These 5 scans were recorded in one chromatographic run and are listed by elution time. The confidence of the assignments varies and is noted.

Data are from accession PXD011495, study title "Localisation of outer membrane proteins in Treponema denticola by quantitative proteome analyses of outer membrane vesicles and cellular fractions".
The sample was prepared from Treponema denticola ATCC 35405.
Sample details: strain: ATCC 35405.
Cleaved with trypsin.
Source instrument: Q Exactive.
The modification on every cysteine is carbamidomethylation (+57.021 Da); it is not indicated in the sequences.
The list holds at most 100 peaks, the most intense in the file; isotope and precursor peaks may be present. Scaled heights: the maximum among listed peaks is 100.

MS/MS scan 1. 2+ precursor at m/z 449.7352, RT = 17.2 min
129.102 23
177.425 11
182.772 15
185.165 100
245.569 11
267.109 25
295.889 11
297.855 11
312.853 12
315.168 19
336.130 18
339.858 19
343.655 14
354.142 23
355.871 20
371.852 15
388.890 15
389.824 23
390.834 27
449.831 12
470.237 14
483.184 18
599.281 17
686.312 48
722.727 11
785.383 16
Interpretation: IVSEHEGK
Confidence: 90%
Theoretical neutral mass: 897.4556 Da
Precursor mass error: +0.3 ppm
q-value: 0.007
Species: Treponema denticola
Labelled peaks: 129.102 [y1-H2O]; 185.165 [a2]; 267.109 [internal EH]; 315.168 [y3-H2O]; 336.130 [internal SEH-H2O]; 343.655 [y6^2+]; 354.142 [internal SEH]; 470.237 [y4]; 483.184 [internal SEHE]; 599.281 [y5]; 686.312 [y6]; 785.383 [y7]

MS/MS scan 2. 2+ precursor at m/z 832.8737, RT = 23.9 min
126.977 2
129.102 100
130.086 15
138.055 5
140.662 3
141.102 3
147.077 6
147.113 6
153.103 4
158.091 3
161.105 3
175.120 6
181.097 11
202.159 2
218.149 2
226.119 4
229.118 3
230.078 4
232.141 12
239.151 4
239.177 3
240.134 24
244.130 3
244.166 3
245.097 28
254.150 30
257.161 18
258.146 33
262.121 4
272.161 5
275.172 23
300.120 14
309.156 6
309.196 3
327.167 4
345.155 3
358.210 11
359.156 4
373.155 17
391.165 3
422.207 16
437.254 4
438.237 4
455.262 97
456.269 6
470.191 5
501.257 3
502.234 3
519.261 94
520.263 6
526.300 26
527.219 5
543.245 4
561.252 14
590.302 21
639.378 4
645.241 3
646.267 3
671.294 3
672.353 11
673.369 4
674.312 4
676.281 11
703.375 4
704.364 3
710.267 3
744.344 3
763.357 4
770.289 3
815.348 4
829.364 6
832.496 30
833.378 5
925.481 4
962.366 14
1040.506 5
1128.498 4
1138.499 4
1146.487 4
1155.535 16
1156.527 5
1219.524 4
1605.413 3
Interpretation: no confident match

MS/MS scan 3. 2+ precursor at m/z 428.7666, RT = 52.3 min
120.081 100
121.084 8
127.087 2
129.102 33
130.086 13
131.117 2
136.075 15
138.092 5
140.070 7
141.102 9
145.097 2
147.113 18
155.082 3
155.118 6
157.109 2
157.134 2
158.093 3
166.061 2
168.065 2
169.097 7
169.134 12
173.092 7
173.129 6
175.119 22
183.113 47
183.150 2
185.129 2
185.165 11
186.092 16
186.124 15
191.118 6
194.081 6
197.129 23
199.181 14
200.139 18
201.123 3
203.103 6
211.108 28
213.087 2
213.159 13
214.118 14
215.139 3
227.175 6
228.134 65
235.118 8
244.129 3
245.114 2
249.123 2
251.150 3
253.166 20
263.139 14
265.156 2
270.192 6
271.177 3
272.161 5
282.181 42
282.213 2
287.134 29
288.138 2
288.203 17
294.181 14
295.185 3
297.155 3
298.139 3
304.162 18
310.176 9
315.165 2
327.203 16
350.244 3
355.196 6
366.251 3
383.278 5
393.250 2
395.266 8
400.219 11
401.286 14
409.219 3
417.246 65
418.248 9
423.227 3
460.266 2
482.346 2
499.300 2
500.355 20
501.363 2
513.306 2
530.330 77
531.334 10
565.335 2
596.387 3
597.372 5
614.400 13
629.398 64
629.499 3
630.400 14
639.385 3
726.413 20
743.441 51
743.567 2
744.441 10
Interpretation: LNVLIRE
Confidence: 90%
Theoretical neutral mass: 855.5178 Da
Precursor mass error: +1.0 ppm
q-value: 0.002
Species: Treponema denticola
Labelled peaks: 200.139 [a2]; 211.108 [b2-NH3]; 228.134 [b2]; 287.134 [y2-NH3]; 288.138 [y2-NH3 13C]; 304.162 [y2]; 310.176 [b3-NH3]; 327.203 [b3]; 383.278 [internal LIR]; 400.219 [y3-NH3]; 417.246 [y3]; 418.248 [y3 13C]; 482.346 [internal VLIR]; 513.306 [y4-NH3]; 530.330 [y4]; 531.334 [y4 13C]; 629.398 [y5]; 630.400 [y5 13C]; 726.413 [y6-NH3]; 743.441 [y6]; 744.441 [y6 13C]

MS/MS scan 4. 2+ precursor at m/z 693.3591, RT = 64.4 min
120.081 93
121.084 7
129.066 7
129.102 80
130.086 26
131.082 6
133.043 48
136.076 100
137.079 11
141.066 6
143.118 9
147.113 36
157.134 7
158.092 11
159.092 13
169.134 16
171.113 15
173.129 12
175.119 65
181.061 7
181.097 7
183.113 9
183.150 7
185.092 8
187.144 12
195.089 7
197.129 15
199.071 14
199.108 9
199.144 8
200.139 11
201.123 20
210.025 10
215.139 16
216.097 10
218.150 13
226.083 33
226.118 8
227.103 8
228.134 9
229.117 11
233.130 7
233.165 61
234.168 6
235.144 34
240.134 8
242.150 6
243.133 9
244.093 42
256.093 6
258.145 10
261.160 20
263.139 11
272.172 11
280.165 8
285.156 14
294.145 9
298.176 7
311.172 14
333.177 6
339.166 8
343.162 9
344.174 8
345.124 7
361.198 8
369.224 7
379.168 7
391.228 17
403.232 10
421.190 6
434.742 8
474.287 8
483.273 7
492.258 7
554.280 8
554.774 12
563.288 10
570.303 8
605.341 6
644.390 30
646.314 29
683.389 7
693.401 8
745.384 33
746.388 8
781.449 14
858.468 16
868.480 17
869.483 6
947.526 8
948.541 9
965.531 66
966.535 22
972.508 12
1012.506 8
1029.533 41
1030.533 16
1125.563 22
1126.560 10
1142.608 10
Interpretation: ENIGNLVNEVER
Confidence: 90%
Theoretical neutral mass: 1384.6947 Da
Precursor mass error: +6.5 ppm
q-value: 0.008
Species: Treponema denticola
Labelled peaks: 158.092 [y1-NH3]; 175.119 [y1]; 216.097 [a2]; 226.083 [b2-H2O]; 244.093 [b2]; 285.156 [internal NIG]; 339.166 [b3-H2O]; 343.162 [internal VNE]; 403.232 [y3]; 646.314 [y5]; 745.384 [y6]; 746.388 [y6 13C]; 858.468 [y7]; 972.508 [y8]; 1012.506 [y9-NH3]; 1029.533 [y9]; 1030.533 [y9 13C]; 1142.608 [y10]
Probably co-isolated: FICPSHGLLWR (2+, m/z 693.36): 261.160 [b2]; 361.198 [y2]; 421.190 [b3]; 644.390 [y5]; 781.449 [y6]; 868.480 [y7]; 965.531 [y8]; 1125.563 [y9]

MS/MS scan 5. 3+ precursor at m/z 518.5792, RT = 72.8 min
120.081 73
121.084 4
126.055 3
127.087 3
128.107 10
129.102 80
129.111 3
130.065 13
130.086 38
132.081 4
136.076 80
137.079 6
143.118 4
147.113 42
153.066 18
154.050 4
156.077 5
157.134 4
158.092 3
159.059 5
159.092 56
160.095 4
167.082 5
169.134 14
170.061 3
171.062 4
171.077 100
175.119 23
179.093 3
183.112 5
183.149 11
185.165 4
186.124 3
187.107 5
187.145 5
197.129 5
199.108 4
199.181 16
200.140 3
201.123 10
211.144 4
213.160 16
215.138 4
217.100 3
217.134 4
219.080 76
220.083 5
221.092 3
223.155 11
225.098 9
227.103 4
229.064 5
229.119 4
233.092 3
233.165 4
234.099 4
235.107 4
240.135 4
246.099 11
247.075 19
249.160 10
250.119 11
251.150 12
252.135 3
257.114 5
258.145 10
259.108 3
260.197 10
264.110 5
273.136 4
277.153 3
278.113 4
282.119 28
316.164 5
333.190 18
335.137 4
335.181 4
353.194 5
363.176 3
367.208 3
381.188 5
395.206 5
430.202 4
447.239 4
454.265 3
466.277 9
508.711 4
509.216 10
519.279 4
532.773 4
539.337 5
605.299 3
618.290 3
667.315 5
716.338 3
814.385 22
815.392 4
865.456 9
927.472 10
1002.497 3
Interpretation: DMVGSHLFGYNWK
Confidence: 95%
Theoretical neutral mass: 1552.7133 Da
Precursor mass error: +1.6 ppm
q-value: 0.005
Species: Treponema denticola
Labelled peaks: 120.081 [Imm-F]; 121.084 [Imm-F 13C]; 129.102 [y1-H2O]; 130.086 [y1-NH3]; 136.076 [Imm-Y]; 137.079 [Imm-Y 13C]; 147.113 [y1]; 159.092 [Imm-W]; 160.095 [Imm-W 13C]; 219.080 [a2]; 220.083 [a2 13C]; 221.092 [internal GY]; 223.155 [internal HL-CO]; 225.098 [internal SH]; 229.064 [b2-H2O]; 247.075 [b2]; 250.119 [internal YN-CO]; 251.150 [internal HL]; 264.110 [internal GSH-H2O]; 278.113 [internal YN]; 282.119 [internal GSH]; 316.164 [y2-NH3]; 333.190 [y2]; 335.137 [internal GYN]; 381.188 [internal VGSH]; 395.206 [internal GSHL]; 430.202 [y3-NH3]; 447.239 [y3]; 532.773 [y8^2+]; 667.315 [y5]; 814.385 [y6]; 815.392 [y6 13C]; 927.472 [y7]